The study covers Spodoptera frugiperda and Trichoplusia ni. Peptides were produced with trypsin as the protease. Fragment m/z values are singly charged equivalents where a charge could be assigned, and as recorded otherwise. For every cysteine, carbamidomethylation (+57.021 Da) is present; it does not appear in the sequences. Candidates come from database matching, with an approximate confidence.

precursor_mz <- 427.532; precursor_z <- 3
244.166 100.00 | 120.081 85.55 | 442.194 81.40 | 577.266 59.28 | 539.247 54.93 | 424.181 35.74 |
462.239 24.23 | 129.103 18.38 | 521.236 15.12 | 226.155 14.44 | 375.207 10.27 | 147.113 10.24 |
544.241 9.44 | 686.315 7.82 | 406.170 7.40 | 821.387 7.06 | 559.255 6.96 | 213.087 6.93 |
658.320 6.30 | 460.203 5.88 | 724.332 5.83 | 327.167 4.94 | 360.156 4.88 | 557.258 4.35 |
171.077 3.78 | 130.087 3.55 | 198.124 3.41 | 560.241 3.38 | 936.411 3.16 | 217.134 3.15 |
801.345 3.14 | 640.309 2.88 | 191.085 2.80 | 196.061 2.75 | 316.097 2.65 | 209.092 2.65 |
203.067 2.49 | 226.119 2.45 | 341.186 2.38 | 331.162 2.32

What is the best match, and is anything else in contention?
ESKDPFDSMPK
Confidence in the match: secure

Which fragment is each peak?
F immonium at 120.081; y1-H2O at 129.103; y1-NH3 at 130.087; y1 at 147.113; internal DS at 203.067; internal DP at 213.087; y2-H2O at 226.155; y2 at 244.166; b3-H2O at 327.167; internal SKD at 331.162; internal DPF at 360.156; y3 at 375.207; b4-H2O at 442.194; b4 at 460.203; y4 at 462.239; b5-H2O at 539.247; b5 at 557.258; y5-H2O at 559.255; y5-NH3 at 560.241; y5 at 577.266; b6-H2O at 686.315; y6 at 724.332; b7-H2O at 801.345; y7 at 821.387; y8 at 936.411

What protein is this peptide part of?
Elongation factor 1-gamma (LOC118267505, A0A9R0EJ91, Spodoptera frugiperda), residues 283 to 293 (not unique: other genes encoding it, 2).

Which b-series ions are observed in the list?
b4 and b5.

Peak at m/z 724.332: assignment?
The signal at m/z 724.332 corresponds to y6, namely the last 6 residues (FDSMPK), charge 1+.

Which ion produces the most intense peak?
Ion y2 is the peak at m/z 244.166: the last 2 residues (PK), charge 1+.